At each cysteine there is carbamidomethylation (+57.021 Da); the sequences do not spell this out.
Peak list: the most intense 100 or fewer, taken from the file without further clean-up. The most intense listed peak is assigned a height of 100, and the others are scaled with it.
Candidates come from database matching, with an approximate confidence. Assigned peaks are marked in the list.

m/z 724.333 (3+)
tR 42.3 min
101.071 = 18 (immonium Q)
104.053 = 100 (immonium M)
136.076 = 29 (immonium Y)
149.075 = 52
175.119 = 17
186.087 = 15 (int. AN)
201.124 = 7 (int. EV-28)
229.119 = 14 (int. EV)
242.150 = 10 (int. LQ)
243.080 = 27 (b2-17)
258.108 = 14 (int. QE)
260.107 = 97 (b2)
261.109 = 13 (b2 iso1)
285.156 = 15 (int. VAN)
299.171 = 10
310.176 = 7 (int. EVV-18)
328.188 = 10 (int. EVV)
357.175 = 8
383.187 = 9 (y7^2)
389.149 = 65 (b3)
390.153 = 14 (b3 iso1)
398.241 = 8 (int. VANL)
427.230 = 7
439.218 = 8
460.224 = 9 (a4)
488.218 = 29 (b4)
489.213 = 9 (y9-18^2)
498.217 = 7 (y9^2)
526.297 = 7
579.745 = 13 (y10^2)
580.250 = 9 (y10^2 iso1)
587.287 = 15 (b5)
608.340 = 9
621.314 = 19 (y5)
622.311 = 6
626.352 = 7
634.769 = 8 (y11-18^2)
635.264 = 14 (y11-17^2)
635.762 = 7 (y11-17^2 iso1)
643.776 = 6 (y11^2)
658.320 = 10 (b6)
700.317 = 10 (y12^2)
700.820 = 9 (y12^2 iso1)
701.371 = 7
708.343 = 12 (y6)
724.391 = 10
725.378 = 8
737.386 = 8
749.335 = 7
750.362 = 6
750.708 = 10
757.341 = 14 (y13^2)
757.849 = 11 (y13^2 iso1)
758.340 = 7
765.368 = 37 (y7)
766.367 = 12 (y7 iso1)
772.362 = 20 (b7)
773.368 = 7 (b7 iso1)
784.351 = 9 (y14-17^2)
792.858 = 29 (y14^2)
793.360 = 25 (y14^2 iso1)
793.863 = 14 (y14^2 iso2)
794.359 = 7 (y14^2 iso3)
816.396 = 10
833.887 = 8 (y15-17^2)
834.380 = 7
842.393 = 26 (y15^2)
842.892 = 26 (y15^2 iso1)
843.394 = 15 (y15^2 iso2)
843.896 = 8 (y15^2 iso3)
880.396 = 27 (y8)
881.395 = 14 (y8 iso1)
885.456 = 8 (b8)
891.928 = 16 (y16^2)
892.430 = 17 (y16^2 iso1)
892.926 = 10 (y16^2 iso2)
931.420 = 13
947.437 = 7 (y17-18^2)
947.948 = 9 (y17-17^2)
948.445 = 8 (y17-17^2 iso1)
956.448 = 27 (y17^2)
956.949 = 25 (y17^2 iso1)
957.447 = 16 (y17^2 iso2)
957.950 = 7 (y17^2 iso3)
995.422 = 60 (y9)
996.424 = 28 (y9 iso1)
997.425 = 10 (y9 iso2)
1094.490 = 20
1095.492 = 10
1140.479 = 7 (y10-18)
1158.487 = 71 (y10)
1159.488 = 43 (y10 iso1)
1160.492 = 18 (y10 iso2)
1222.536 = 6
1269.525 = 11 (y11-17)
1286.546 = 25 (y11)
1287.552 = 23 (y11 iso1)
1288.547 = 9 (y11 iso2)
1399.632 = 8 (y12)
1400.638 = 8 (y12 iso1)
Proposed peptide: MQEVVANLQYDDGSGMKR(cit)E
Estimated confidence: 90%
Close rivals: MQEVVANLQ(deam)YDDGSGMKRE (10%)
Too few site-determining ions to place the modification firmly.
Theoretical neutral mass: 2169.9671 Da | Share of listed intensity explained: 85% | Bonds covered: 13 of 18 | Protein: DNA damage-binding protein 1 (DDB1, Q16531) | Protein positions: 1105-1123 | Measured neutral mass: 2169.977 Da | Residues the ladder does not order: M1-Q2, G15-E19

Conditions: Sampled organism(s): Homo sapiens. Fragmentation was done with HCD.